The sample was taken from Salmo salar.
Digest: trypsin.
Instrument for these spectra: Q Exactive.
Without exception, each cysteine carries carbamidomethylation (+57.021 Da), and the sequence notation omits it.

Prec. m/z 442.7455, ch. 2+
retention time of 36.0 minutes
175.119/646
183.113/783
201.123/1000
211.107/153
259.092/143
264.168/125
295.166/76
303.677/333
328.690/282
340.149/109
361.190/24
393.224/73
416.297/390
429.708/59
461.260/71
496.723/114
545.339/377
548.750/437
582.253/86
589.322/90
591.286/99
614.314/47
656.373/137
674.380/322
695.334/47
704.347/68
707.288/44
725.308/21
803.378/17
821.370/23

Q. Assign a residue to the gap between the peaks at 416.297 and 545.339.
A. Observed difference: 129.042. Matching residue: glutamate (E). Residue mass: 129.043.

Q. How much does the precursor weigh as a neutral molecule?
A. The calculation (m/z − 1.00728) × 2 returns 883.476 Da.

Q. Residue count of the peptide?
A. Length: 7 residues.

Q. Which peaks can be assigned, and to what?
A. y1 = 175.119, y3 = 416.297, y4 = 545.339, y5 = 674.380, b2 = 211.107, b3 = 340.149, y4-18(2+) = 264.168, y5-18 = 656.373, y5-18(2+) = 328.690, a2 = 183.113, EE internal = 259.092

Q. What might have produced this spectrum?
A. [Gln->pyro-Glu]-QVEELKR
How sure: probable, 95%

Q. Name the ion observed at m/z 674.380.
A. Peak m/z 674.380 -> y5: the last 5 residues (EELKR), charge 1+.